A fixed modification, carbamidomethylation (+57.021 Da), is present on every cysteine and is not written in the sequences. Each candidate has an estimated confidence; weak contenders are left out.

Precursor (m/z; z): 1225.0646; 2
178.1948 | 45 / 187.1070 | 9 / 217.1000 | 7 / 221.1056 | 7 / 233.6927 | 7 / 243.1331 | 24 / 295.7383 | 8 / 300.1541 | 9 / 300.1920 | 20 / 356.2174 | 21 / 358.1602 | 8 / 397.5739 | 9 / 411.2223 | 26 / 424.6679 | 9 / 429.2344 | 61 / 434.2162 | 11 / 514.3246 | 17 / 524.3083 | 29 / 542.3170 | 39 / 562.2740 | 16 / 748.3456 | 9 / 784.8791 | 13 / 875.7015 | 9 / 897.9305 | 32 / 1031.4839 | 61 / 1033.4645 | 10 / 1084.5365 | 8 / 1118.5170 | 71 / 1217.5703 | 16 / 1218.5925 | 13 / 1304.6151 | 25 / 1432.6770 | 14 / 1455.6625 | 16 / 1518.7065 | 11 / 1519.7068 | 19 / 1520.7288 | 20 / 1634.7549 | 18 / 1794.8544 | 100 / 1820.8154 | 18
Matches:
1. VAIDETWDSQSVSPWWQQMR 99%
Modified residues: none
Share of listed intensity explained: 30%
Backbone bonds with an ion: 9 of 19
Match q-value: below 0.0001
Protein: Rab3 GTPase-activating protein non-catalytic subunit (RAB3GAP2, Q9H2M9)
Observed mass: 2448.115 Da
Marked peaks: int(AID) = 300.1541; int(IDE) = 358.1602; y3 = 434.2162; y4 = 562.2740; y5 = 748.3456; y7 = 1031.4839; y8 = 1118.5170; y10 = 1304.6151; y11 = 1432.6770; y12 = 1519.7068; y14 = 1820.8154
Probably mixed in: SVLELIPELNEKEEAYNSLMK (2+, m/z 1225.13): b2 = 187.1070; b3 = 300.1920; b4 = 429.2344; b5 = 542.3170; y15 = 1794.8544

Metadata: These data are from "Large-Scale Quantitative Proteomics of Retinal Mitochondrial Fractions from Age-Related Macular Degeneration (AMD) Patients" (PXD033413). organism=Homo sapiens. Sample conditions: material: retinal pigment epithelium, organelle-enriched fraction; clinical group: no AMD (Minnesota Grading System stage 1). Enzymatic digestion was performed using trypsin. Mass spectrometer: Orbitrap Fusion Lumos.